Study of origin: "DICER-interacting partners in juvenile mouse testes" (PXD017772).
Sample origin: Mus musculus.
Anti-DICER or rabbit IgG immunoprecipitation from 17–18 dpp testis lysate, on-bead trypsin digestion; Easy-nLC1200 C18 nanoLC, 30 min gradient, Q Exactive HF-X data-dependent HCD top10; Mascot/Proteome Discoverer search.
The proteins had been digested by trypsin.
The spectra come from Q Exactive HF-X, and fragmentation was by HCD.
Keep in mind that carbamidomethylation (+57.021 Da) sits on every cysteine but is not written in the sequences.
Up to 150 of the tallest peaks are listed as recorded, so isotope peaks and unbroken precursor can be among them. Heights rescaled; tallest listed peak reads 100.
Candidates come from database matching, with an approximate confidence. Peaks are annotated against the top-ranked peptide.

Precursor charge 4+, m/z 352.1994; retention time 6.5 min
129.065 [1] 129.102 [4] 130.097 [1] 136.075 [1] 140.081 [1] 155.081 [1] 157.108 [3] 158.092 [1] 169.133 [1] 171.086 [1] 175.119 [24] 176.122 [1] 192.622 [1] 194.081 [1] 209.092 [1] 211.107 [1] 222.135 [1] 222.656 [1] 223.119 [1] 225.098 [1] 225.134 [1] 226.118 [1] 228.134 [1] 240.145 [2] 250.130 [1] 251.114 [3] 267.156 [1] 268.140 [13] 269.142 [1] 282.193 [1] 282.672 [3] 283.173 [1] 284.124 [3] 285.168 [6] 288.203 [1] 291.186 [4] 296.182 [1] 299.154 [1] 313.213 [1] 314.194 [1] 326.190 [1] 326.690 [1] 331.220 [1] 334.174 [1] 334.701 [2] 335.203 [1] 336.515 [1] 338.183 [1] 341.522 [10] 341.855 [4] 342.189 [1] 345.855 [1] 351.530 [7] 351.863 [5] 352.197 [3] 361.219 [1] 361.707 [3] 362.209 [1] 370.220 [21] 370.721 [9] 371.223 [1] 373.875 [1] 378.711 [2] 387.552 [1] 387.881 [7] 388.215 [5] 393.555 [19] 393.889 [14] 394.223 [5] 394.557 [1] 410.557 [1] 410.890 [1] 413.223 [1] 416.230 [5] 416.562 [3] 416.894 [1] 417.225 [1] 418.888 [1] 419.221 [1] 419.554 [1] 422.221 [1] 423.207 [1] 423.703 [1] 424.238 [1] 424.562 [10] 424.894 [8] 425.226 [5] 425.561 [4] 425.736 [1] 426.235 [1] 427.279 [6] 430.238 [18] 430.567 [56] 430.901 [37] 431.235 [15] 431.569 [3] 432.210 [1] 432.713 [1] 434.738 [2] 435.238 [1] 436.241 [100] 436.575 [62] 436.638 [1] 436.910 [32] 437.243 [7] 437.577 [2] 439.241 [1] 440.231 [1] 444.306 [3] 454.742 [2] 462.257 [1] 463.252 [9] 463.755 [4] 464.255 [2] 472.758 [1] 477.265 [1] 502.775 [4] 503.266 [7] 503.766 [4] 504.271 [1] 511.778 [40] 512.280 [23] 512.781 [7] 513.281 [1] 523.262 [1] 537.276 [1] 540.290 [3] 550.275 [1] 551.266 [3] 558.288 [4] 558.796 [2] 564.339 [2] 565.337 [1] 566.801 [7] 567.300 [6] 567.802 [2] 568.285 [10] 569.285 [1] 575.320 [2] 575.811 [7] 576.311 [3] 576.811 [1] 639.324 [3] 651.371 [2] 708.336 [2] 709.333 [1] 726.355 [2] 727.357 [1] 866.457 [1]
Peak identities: y1 +R = 175.119 | y2 +R = 331.220 | y3 +L = 444.306 | y3^2 = 222.656 | y4^2 +H = 291.186 | y5^2 +S = 334.701 | y6^2 +A = 370.220 | y7^2 +E = 434.738 | y8^2 +G = 463.252 | y9^2 +P = 511.778 | y9^3 = 341.522 | y10^3 +R = 393.555 | y11^3 +Q = 436.241 | b2 +VQ = 228.134 | b3^2 +R = 192.622 | y1-18 = 157.108 | y1-17 = 158.092 | y2-17 = 314.194 | y3-17 = 427.279 | y4-17 = 564.339 | y4-17^2 = 282.672 | y5-17 = 651.371 | y5-17^2 = 326.190 | y6-18^2 = 361.219 | y6-17^2 = 361.707 | y7-18^2 = 425.736 | y8-17^2 = 454.742 | y9-18^2 = 502.775 | y9-17^2 = 503.266 | b2-17 = 211.107 | precursor^4 = 352.197 | int. PG = 155.081 | int. SH = 225.098 | int. PGE = 284.124 | int. QR = 285.168 | int. SHL = 338.183 | int. QRPG = 439.241 | y1+i = 176.122 | y4-17^2+i = 283.173 | y5-17^2+i = 326.690 | y5^2+i = 335.203 | y9^3+i = 341.855 | y9^3+2i = 342.189 | y6-17^2+i = 362.209 | y6^2+i = 370.721 | y6^2+2i = 371.223 | y10^3+i = 393.889 | y10^3+2i = 394.223 | y10^3+3i = 394.557 | y7-18^2+i = 426.235 | y7^2+i = 435.238 | y11^3+i = 436.575 | y11^3+2i = 436.910 | y11^3+3i = 437.243 | y8^2+i = 463.755 | y8^2+2i = 464.255 | y9-17^2+i = 503.766 | y9-17^2+2i = 504.271 | y9^2+i = 512.280 | y9^2+2i = 512.781 | y9^2+3i = 513.281 | y4-17+i = 565.337
Putative peptide: VQRPGEASHLRR
Assignment confidence: firm
Modifications: none
Mass error: -0.9 ppm
Explained intensity: 60%
Bonds covered: 11 of 11
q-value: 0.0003
Measured neutral mass: 1404.768 Da